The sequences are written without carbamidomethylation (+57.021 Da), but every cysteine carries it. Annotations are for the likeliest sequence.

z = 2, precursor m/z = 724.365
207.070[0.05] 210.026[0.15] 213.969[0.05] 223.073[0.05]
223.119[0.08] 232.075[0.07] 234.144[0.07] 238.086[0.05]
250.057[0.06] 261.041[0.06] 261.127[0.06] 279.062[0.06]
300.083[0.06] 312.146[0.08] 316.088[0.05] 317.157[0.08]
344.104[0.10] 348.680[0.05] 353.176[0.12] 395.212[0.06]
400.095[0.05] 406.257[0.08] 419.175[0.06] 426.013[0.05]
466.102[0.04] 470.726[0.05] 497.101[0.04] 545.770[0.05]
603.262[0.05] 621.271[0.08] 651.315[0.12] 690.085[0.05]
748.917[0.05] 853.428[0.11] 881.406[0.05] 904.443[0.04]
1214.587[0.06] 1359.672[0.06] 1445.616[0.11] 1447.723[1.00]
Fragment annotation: y2 (234.144), b5-H2O (603.262), b5 (621.271), b11 2+ (651.315), a7 (853.428), b7 (881.406), b10 (1214.587), precursor (1447.723)
Assignment: YRDGELFYGLSK
How sure: 90%
Also possible: none close
Modifications: none | Intensity explained: 43% | Cleavages seen: 4 of 11 | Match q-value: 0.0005 | Observed mass: 1446.715 Da

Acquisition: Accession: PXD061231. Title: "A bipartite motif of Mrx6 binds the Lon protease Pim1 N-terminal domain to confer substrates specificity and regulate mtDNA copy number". In terms of species, the sample is from Saccharomyces cerevisiae. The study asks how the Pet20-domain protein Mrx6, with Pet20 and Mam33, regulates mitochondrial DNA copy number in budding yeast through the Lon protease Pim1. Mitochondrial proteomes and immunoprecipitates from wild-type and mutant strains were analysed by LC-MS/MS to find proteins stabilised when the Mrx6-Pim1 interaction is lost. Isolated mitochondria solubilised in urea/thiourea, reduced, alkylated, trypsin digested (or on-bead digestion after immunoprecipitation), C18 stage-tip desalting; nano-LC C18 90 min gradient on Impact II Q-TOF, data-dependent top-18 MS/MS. Sample details: material: mitochondria. For digestion, trypsin was used. The data come from impact II. Fragment peaks have been charge-reduced to 1+ wherever their charge could be determined.